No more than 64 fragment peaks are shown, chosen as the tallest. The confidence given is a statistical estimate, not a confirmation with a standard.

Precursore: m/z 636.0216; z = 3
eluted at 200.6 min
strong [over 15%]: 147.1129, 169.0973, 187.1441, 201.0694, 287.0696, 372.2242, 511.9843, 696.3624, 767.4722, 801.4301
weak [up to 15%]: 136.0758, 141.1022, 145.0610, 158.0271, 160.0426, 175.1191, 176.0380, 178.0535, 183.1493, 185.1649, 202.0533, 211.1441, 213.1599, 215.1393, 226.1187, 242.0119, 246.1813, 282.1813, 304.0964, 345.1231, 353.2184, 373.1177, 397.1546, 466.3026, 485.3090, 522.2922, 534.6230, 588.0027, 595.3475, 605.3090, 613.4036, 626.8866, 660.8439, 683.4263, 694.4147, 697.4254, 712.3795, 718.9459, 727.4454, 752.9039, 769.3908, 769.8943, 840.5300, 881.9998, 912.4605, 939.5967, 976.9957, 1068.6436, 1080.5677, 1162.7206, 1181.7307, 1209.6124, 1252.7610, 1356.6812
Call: SGC(+125.05)PALALEVLNKLPQK (confident, 99%)
Chemical formula: C85H144N22O25S
Theoretical neutral mass: 1905.0394 Da
Explained intensity: 38%
Bonds covered: 14 of 16
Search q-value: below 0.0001
From protein: Uncharacterized protein DmX (Rbcn-3A, Q24593)
Taxon: Drosophila melanogaster
Residues the ladder does not order: S1-G2, P15-Q16
Labelled peaks: 145.0610 b2; 147.1129 y1; 282.1813 internal PAL; 345.1231 a3; 353.2184 internal PALA; 372.2242 y3; 373.1177 b3; 397.1546 internal C(+125.05)PA; 466.3026 internal PALAL; 485.3090 y4; 511.9843 y14+++; 588.0027 y15+++; 595.3475 internal PALALE; 613.4036 y5; 626.8866 y11++; 683.4263 y12++; 718.9459 y13++; 727.4454 y6; 767.4722 y14++; 840.5300 y7; 939.5967 y8; 1068.6436 y9; 1181.7307 y10; 1252.7610 y11

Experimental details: The sample was prepared from Drosophila melanogaster. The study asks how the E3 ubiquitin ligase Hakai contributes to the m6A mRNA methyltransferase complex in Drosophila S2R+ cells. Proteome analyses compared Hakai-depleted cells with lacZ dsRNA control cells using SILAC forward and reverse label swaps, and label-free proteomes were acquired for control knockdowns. Proteins were subjected to digestion with trypsin. Recorded with HCD fragmentation (instrument: Q Exactive Plus).